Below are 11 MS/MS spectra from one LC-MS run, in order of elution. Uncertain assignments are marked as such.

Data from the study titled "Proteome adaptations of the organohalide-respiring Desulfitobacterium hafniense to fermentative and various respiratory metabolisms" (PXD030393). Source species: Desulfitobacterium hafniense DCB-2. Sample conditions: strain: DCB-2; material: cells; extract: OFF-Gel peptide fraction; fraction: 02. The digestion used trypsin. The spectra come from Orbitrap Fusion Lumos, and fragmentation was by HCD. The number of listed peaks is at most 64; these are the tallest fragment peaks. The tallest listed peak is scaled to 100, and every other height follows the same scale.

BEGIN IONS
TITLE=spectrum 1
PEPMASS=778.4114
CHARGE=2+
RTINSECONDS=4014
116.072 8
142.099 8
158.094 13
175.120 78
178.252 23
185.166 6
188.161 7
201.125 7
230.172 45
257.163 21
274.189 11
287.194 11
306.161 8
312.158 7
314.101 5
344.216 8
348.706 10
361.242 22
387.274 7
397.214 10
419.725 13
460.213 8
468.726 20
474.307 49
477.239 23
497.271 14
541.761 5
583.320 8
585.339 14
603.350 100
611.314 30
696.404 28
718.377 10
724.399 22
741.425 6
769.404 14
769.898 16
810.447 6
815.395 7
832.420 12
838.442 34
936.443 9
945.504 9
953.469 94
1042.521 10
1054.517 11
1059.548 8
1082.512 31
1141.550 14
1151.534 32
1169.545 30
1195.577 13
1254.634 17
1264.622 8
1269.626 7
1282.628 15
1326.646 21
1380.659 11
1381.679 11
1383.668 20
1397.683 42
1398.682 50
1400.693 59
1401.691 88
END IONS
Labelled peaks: {"175.120": "y1", "274.189": "y2", "387.274": "y3", "474.307": "y4", "603.350": "y5", "718.377": "y6", "832.420": "y7", "945.504": "y8", "1059.548": "y9", "1269.626": "y11", "287.194": "b1", "344.216": "b2", "497.271": "b3", "611.314": "b4", "724.399": "b5", "838.442": "b6", "419.725": "b6++", "953.469": "b7", "477.239": "b7++", "1082.512": "b8", "541.761": "b8++", "1169.545": "b9", "1282.628": "b10", "158.094": "y1-NH3", "257.163": "y2-NH3", "585.339": "y5-H2O", "815.395": "y7-NH3", "1042.521": "y9-NH3", "1195.577": "y10-NH3", "936.443": "b7-NH3", "468.726": "b7-NH3++", "1151.534": "b9-H2O", "1264.622": "b10-H2O", "583.320": "a4", "696.404": "a5", "810.447": "a6", "1054.517": "a8", "1141.550": "a9", "1254.634": "a10", "769.404": "parent-H2O++", "769.898": "parent-NH3++", "201.125": "int SL", "230.172": "tag ion"}
Putative IDs:
  [TMT6plex]-GGH[Oxidation]NLNDESLVR (fairly high)

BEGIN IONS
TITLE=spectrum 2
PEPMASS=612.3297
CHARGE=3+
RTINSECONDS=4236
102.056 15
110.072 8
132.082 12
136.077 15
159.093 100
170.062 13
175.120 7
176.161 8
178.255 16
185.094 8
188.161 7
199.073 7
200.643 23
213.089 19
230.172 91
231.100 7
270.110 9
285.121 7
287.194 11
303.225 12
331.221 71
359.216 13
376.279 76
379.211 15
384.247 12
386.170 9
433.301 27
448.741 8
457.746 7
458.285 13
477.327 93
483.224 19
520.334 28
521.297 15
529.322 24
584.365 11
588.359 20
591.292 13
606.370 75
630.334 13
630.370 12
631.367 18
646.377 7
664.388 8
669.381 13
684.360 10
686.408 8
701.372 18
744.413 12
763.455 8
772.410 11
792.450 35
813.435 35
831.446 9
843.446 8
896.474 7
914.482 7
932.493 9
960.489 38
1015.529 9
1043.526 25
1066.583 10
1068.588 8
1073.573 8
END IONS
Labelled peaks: {"376.279": "y1", "477.327": "y2", "606.370": "y3", "792.450": "y4", "331.221": "b1", "813.435": "b6", "914.482": "b7", "1043.526": "b8", "588.359": "y3-H2O", "896.474": "b7-H2O", "303.225": "a1", "1015.529": "a8", "213.089": "int TE-H2O", "231.100": "int TE", "386.170": "int P[Oxidation]SGQ", "483.224": "int PP[Oxidation]SGQ", "102.056": "immonium E", "159.093": "immonium W", "230.172": "tag ion"}
Putative IDs:
  [TMT6plex]-TPP[Oxidation]SGQTEWETK[TMT6plex] (very low)
  [TMT6plex]-TP[Oxidation]PSGQTEWETK[TMT6plex] (very low)
Positional isomers that this scan does not fully resolve.

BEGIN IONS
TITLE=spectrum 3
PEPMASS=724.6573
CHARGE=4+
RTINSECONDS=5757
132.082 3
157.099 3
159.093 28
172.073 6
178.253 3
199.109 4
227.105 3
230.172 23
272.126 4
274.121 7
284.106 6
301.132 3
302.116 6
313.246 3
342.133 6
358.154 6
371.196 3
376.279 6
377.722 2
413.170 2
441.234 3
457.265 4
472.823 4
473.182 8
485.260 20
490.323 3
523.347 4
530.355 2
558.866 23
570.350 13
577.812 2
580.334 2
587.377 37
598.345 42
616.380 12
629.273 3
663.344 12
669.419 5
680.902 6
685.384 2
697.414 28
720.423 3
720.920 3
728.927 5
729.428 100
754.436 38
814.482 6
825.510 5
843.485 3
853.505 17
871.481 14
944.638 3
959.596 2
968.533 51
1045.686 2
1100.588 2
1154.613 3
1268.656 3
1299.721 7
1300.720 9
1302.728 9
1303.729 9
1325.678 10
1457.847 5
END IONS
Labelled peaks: {"376.279": "y1", "490.323": "y2", "587.377": "y3", "944.638": "y4", "472.823": "y4++", "1045.686": "y5", "523.347": "y5++", "558.866": "y6++", "616.380": "y7++", "680.902": "y8++", "1457.847": "y9", "729.428": "y9++", "814.482": "y11++", "485.260": "b3", "598.345": "b4", "697.414": "b5", "754.436": "b6", "853.505": "b7", "968.533": "b8", "1154.613": "b9", "1268.656": "b10", "1325.678": "b11", "570.350": "y3-NH3", "720.423": "y9-H2O++", "720.920": "y9-NH3++", "580.334": "b4-H2O", "457.265": "a3", "669.419": "a5", "825.510": "a7", "157.099": "int VG", "172.073": "int NG", "199.109": "int PE-CO", "227.105": "int PE", "272.126": "int GVD", "274.121": "int DW-CO", "301.132": "int WN", "302.116": "int DW", "342.133": "int PED", "358.154": "int WNG", "371.196": "int VGVD", "413.170": "int PEDA", "473.182": "int DWNG", "530.355": "int ATK[TMT6plex]", "871.481": "int PEDATK[TMT6plex]", "159.093": "immonium W", "230.172": "tag ion"}
Putative IDs:
  [TMT6plex]-N[Ammonia-loss]GTIVGVDWNGIPEDATK[TMT6plex]PNK[TMT6plex] (medium)

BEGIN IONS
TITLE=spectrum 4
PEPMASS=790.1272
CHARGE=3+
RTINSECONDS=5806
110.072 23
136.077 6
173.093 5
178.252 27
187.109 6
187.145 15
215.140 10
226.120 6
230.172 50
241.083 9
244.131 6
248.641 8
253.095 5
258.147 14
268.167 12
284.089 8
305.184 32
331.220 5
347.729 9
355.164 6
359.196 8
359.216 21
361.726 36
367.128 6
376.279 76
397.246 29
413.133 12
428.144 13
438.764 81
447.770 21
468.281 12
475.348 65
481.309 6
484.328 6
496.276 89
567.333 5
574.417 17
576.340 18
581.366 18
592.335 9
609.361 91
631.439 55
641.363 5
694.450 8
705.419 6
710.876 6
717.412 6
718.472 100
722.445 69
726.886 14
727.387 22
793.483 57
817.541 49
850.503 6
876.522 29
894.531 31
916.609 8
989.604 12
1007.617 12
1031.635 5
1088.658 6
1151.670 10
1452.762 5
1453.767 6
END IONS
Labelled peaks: -
Putative IDs: no confident match

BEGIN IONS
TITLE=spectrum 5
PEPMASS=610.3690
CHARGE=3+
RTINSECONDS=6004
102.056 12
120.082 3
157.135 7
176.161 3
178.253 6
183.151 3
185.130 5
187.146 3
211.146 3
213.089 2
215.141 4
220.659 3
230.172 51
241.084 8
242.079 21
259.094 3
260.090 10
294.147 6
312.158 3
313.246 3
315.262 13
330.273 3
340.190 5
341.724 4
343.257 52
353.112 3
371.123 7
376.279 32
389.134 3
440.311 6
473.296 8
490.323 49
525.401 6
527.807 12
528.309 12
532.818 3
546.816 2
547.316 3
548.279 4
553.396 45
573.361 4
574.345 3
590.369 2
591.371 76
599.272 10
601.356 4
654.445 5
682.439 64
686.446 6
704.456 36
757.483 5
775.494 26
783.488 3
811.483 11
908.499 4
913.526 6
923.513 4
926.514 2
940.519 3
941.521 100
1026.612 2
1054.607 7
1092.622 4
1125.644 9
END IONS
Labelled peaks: -
Putative IDs: no peptide assigned

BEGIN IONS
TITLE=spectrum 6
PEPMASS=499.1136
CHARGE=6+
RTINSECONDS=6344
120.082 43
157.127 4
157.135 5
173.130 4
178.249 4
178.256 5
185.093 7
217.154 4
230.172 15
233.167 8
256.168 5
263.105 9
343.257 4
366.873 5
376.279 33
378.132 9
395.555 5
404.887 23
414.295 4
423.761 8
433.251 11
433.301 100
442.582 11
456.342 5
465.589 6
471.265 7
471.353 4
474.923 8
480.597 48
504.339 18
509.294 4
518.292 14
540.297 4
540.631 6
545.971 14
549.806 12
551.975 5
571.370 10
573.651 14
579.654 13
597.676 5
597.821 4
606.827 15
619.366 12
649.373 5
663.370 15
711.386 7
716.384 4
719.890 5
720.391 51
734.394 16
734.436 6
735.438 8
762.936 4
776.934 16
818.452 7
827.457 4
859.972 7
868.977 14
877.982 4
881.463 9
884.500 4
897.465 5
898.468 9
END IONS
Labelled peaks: {"376.279": "y1", "433.301": "y2", "217.154": "y2++", "504.339": "y3", "619.366": "y4", "734.394": "y5", "881.463": "y6", "549.806": "b5++", "366.873": "b5+++", "606.827": "b6++", "404.887": "b6+++", "663.370": "b7++", "442.582": "b7+++", "720.391": "b8++", "480.597": "b8+++", "776.934": "b9++", "518.292": "b9+++", "827.457": "b10++", "551.975": "b10+++", "877.982": "b11++", "716.384": "y5-H2O", "597.821": "b6-H2O++", "711.386": "b8-H2O++", "818.452": "b10-H2O++", "868.977": "b11-H2O++", "256.168": "int AAL", "263.105": "int FD", "378.132": "int FDD", "120.082": "immonium F", "230.172": "tag ion"}
Putative IDs:
  [TMT6plex]-QK[TMT6plex]DH[Oxidation]DNLNITTVAALFDDAGK[TMT6plex] (low)

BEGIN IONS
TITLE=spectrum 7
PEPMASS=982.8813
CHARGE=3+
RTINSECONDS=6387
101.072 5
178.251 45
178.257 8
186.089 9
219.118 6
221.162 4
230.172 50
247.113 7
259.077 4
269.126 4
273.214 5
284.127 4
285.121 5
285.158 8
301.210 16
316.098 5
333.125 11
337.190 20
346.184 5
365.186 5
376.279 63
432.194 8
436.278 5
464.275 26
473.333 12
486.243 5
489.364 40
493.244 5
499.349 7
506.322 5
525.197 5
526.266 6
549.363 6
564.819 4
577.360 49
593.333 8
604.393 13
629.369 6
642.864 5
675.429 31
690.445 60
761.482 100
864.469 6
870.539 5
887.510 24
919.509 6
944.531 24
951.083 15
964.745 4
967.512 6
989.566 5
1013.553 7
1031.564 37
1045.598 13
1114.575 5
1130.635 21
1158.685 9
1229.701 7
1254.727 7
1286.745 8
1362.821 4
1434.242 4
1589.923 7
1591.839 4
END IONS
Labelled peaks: {"376.279": "y1", "489.364": "y2", "604.393": "y3", "675.429": "y4", "887.510": "y6", "944.531": "y7", "1031.564": "y8", "1130.635": "y9", "1229.701": "y10", "301.210": "b1", "464.275": "b2", "577.360": "b3", "690.445": "b4", "761.482": "b5", "1045.598": "b8", "1158.685": "b9", "1286.745": "b10", "1013.553": "y8-H2O", "273.214": "a1", "436.278": "a2", "549.363": "a3", "186.089": "int GQ", "219.118": "int M[Oxidation]V-CO", "247.113": "int M[Oxidation]V", "284.127": "int PDA", "285.121": "int P[Oxidation]NG", "285.158": "int NGL", "333.125": "int GQM[Oxidation]", "346.184": "int M[Oxidation]VV", "432.194": "int VGQM[Oxidation]", "526.266": "int P[Oxidation]NGLQ", "101.072": "immonium Q", "230.172": "tag ion"}
Putative IDs:
  [TMT6plex]-AYILAP[Oxidation]NGLQVGQM[Oxidation]VVSGPDADIK[TMT6plex] (medium)

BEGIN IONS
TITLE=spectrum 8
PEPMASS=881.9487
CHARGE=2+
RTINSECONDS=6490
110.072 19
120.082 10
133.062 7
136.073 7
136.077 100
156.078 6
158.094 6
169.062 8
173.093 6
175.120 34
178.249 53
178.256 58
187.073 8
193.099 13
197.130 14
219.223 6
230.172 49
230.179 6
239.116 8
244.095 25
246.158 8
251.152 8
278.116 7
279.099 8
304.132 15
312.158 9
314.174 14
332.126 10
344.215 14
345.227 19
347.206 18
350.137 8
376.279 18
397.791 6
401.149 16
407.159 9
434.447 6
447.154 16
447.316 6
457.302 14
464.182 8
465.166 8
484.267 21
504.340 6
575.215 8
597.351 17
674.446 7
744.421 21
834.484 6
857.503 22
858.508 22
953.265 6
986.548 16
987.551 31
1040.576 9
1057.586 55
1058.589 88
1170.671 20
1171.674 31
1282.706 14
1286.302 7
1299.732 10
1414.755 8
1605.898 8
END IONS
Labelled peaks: {"175.120": "y1", "246.158": "y2", "347.206": "y3", "484.267": "y4", "597.351": "y5", "744.421": "y6", "857.503": "y7", "986.548": "y8", "1057.586": "y9", "1170.671": "y10", "187.073": "b2", "350.137": "b3", "465.166": "b4", "158.094": "y1-NH3", "169.062": "b2-H2O", "332.126": "b3-H2O", "447.154": "b4-H2O", "575.215": "b5-H2O", "314.174": "int IAE", "407.159": "int YDQ", "464.182": "int GYDQ", "110.072": "immonium H", "120.082": "immonium F", "136.077": "immonium Y", "858.508": "y7 13C"}
Putative IDs:
  EGYDQIAELFLHTAR (high)

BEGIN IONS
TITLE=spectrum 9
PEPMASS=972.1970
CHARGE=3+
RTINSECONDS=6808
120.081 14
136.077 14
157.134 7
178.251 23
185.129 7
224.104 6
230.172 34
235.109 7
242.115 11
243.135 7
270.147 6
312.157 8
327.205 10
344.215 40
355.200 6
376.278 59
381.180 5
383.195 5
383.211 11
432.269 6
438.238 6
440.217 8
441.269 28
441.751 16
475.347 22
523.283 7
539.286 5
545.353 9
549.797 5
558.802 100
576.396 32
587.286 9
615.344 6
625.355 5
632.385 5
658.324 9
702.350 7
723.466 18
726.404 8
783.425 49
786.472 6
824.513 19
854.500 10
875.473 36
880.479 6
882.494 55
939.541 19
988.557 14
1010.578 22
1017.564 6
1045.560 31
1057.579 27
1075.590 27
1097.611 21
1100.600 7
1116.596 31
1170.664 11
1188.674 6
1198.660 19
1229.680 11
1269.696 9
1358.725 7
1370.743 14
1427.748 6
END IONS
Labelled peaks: -
Putative IDs: no peptide assigned

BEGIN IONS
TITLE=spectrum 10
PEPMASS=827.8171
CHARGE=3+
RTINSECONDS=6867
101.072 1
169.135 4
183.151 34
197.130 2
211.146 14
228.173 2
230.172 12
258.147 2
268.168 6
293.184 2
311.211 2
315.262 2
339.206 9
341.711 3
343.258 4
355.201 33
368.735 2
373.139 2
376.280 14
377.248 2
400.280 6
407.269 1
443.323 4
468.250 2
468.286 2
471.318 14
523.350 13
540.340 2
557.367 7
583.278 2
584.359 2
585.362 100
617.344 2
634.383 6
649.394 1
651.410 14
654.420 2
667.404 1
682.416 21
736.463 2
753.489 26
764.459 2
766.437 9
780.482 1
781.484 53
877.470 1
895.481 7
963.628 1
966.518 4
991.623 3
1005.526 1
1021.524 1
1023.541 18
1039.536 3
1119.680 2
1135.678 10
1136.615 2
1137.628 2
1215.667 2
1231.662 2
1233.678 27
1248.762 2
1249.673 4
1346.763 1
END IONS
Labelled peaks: {"376.280": "y1", "523.350": "y2", "651.410": "y3", "766.437": "y4", "895.481": "y5", "966.518": "y6", "1023.541": "y7", "1233.678": "y9", "617.344": "y9++", "1346.763": "y10", "343.258": "b1", "400.280": "b2", "471.318": "b3", "585.362": "b4", "682.416": "b5", "781.484": "b6", "1135.678": "b9", "1248.762": "b10", "634.383": "y3-NH3", "877.470": "y5-H2O", "1005.526": "y7-H2O", "1215.667": "y9-H2O", "764.459": "b6-NH3", "315.262": "a1", "443.323": "a3", "557.367": "a4", "654.420": "a5", "753.489": "a6", "169.135": "int PV-CO", "183.151": "int IP-CO", "197.130": "int PV", "211.146": "int IP", "268.168": "int PIG", "339.206": "int QIP", "355.201": "int P[Oxidation]IQ", "373.139": "int EDQ", "468.250": "int PIGAE", "468.286": "int P[Oxidation]IQI", "583.278": "int PIGAED", "101.072": "immonium Q", "230.172": "tag ion"}
Putative IDs:
  [TMT6plex]-LGANPVP[Oxidation]IQIPIGAEDQFK[TMT6plex] (low)

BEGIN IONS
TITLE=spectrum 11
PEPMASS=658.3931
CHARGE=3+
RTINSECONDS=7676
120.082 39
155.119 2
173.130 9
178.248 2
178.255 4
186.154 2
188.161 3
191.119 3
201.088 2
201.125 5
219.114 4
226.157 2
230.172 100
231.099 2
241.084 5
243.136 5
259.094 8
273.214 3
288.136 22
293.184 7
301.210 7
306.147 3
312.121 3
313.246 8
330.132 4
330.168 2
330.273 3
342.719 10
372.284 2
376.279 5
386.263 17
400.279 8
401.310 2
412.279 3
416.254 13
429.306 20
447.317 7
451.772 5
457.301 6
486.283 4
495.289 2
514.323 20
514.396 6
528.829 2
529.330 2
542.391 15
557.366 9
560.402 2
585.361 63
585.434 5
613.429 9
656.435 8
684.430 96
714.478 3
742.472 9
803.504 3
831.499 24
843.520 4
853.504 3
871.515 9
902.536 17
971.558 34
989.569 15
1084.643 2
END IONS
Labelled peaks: -
Putative IDs: no confident match